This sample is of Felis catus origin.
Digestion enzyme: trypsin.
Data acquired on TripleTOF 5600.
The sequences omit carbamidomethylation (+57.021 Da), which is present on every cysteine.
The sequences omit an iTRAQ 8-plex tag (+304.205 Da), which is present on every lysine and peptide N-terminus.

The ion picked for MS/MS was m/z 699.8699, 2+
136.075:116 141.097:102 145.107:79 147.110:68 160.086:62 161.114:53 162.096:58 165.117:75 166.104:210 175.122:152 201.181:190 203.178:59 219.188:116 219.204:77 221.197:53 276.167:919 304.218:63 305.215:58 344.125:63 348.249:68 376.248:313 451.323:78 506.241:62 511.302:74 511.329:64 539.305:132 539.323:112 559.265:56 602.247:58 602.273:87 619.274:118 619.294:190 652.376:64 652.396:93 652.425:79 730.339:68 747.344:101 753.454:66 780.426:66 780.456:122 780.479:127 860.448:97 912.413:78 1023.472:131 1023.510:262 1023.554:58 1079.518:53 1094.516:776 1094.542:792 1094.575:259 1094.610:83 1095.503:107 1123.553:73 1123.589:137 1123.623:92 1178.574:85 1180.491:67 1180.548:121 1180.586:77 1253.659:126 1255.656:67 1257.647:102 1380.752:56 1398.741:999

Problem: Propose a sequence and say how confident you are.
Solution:
1. AYLQPMDTR | high

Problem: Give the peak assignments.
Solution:
  136.075 Y immonium
  175.122 y1
  276.167 y2
  305.215 cleaved tag
  344.125 PMD internal
  348.249 a1
  376.248 b1
  539.305 b2
  619.294 y5
  652.396 b3
  747.344 y6
  780.456 b4
  1023.510 y8
  1123.589 b7
  1398.741 parent

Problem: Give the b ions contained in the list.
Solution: b1, b2, b3, b4 and b7.